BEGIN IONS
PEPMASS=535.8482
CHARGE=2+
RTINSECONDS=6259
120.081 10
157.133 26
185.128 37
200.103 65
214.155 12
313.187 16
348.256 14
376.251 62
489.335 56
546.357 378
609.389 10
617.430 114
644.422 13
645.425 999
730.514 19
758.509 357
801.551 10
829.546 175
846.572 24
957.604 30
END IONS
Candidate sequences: {"LAQIPPK(+304.21)": "fairly high"}
Explained intensity: 63%
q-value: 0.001
Observed mass: 1069.682 Da
Residues the ladder does not order: P5-K7
Fragment ions: 157.133 [a2+], 185.128 [b2+], 200.103 [internal AQ], 313.187 [b3+], 645.425 [y3+], 758.509 [y4+], 957.604 [y6+]

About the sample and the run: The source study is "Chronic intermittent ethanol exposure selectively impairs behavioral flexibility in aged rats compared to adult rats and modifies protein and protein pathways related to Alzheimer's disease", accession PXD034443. Material from Rattus norvegicus was analysed. The sample: material: hippocampus; time: young adult (8 weeks old at start); tmt mix: ethanol gavage and water gavage rats; fraction: 18. enzyme=trypsin. Note that the instrument was Q Exactive HF.